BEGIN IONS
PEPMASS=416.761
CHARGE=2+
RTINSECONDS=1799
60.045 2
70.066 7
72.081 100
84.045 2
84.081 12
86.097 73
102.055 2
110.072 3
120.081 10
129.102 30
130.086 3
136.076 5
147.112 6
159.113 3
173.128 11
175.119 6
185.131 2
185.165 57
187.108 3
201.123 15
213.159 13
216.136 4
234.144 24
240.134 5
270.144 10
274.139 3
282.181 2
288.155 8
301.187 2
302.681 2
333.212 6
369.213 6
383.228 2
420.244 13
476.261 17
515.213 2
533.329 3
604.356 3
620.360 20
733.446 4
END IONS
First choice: VLSISVSK (confidence 99%)
PTMs: none
Chemical formula: C37H69N9O12
Theoretical neutral mass: 831.5066 Da
Share of listed intensity explained: 85%
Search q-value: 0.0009
Source protein: Eukaryotic translation initiation factor 5A (PHATRDRAFT_17954, B7FR46)
Organism: Phaeodactylum tricornutum
Order not fixed by the main ion series: none
Labelled peaks:
* 147.112 = y1
* 234.144 = y2
* 333.212 = y3
* 420.244 = y4
* 533.329 = y5
* 620.360 = y6
* 733.446 = y7
* 213.159 = b2
* 129.102 = y1-H2O
* 130.086 = y1-NH3
* 216.136 = y2-H2O
* 282.181 = b3-H2O
* 185.165 = a2
* 159.113 = SV-CO internal
* 173.128 = LS-CO internal
* 187.108 = SV internal
* 201.123 = LS internal
* 270.144 = SIS-H2O internal
* 274.139 = SVS internal
* 288.155 = SIS internal
* 60.045 = immonium S
* 72.081 = immonium V
* 84.081 = immonium K-NH3
* 86.097 = immonium L/I

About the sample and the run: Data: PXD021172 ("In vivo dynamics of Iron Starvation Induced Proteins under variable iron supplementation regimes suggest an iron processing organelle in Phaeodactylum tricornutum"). The sample material stems from Phaeodactylum tricornutum. The sample: material: cells. The enzyme used for digestion was trypsin. Data acquired on Q Exactive Plus.